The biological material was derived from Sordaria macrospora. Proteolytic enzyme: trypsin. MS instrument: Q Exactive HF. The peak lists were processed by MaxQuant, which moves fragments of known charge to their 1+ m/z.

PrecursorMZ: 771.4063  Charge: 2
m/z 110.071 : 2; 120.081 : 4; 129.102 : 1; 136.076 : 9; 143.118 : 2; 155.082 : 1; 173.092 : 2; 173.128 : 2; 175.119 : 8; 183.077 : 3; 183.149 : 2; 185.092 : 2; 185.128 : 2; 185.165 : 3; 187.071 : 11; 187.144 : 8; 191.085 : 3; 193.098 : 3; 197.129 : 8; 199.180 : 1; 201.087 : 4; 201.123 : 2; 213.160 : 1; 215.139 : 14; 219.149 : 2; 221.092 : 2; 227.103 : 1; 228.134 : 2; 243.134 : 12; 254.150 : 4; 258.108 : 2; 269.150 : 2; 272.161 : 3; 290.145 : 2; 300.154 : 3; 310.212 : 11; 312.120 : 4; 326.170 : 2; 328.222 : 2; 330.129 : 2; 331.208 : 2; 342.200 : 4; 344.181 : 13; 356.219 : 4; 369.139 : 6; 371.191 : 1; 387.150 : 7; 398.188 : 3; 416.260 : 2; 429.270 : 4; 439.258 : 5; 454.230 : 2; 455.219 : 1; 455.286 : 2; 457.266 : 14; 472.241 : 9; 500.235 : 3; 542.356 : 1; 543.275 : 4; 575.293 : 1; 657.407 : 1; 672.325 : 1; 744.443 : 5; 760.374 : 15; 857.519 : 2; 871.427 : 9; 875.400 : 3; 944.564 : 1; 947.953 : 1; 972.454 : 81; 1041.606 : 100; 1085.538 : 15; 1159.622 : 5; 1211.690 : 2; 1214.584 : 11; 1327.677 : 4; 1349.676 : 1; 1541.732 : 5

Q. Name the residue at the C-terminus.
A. Arginine (R).

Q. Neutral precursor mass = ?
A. 1540.798 Da, obtained as 2 × (m/z − 1.00728).

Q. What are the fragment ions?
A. 175.119 is y1, 290.145 is y2, 575.293 is y4, 760.374 is y6, 875.400 is y7, 972.454 is y8, 1085.538 is y9, 543.275 is y9^2, 1214.584 is y10, 1327.677 is y11, 215.139 is b2, 328.222 is b3, 457.266 is b4, 197.129 is b2-H2O, 310.212 is b3-H2O, 439.258 is b4-H2O, 1349.676 is b12-H2O, 187.144 is a2, 429.270 is a4, 243.134 is internal LE, 326.170 is internal LPD, 344.181 is internal TLE, 356.219 is internal LEL

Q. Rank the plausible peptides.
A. ITLELPDGQWVDR, 90%

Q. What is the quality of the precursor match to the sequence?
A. Referenced to the computed m/z of 771.4016, the error is +6.2 ppm.

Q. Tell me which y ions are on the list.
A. y1, y2, y4, y6, y7, y8, y9, y10 and y11.

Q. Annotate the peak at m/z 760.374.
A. Peak at m/z 760.374, assigned y6: the last 6 residues (GQWVDR), charge 1+.